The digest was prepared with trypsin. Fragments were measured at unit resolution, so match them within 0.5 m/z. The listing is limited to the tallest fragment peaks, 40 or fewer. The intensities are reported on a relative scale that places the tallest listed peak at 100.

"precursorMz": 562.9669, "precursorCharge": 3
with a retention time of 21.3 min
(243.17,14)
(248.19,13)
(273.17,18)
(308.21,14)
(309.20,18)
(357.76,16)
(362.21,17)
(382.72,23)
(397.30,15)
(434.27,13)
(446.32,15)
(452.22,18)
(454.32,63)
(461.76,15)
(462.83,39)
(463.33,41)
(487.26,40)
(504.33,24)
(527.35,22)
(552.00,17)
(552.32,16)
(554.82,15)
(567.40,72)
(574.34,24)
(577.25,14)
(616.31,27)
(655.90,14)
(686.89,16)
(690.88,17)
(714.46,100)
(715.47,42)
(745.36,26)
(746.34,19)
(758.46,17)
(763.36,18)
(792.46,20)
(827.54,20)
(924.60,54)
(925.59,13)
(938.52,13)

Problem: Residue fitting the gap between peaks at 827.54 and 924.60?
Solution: Taking the difference yields 97.06, in agreement with proline (P), residue mass 97.05.

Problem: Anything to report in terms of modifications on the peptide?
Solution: No.

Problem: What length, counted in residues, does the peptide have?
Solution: Residue count: 15.

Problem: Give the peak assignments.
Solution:
397.30  y3
454.32  y4
567.40  y5
714.46  y6
357.76  y6++
827.54  y7
924.60  y8
462.83  y8++
527.35  y9++
758.46  y13++
273.17  b3
763.36  b7
243.17  y2-NH3
616.31  b6-H2O
745.36  b7-H2O
552.00  b10-H2O++
487.26  b5 or b9++
715.47  y6 13C
925.59  y8 13C

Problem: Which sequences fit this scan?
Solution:
  NGTVDFEPIFIGHLK [firm, 99%]

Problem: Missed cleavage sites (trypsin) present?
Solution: Zero missed sites.

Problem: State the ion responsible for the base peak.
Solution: m/z 714.46 is identified as y6, representing the last 6 residues (FIGHLK), charge 1+.

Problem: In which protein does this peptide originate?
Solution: pH-response regulator protein palA/RIM20 (RIM20, Q12033), residues 535 to 549.

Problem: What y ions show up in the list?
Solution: y3, y4, y5, y6, y7, y8, y9 and y13.